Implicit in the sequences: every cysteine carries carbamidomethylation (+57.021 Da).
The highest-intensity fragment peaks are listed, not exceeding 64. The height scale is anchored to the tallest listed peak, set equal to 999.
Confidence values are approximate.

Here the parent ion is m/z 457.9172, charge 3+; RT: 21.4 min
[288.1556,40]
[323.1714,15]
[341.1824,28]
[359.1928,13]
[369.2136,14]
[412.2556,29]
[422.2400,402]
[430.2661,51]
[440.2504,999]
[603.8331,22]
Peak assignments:
b12(2+)	603.8331
Candidate: AGIKDPNRPIGSF [0.30]; another sequence or form [0.70]
Neutral mass: 1370.730 Da

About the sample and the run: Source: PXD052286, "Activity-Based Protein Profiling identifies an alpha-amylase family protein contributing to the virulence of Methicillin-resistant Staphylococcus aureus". Organism of origin: Staphylococcus aureus. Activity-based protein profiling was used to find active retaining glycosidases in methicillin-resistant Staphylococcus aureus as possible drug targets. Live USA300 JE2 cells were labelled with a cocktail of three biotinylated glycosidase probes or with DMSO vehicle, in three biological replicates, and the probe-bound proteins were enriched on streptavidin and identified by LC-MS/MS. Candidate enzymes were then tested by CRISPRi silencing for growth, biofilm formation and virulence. The sample: strain: USA300 JE2; material: cells; medium: tryptic soy agar with 100 mM MgCl2; time: 24 h growth; extract: streptavidin enrichment of probe-labelled proteins. For digestion, trypsin was used. Data were collected with CID fragmentation on LTQ Orbitrap.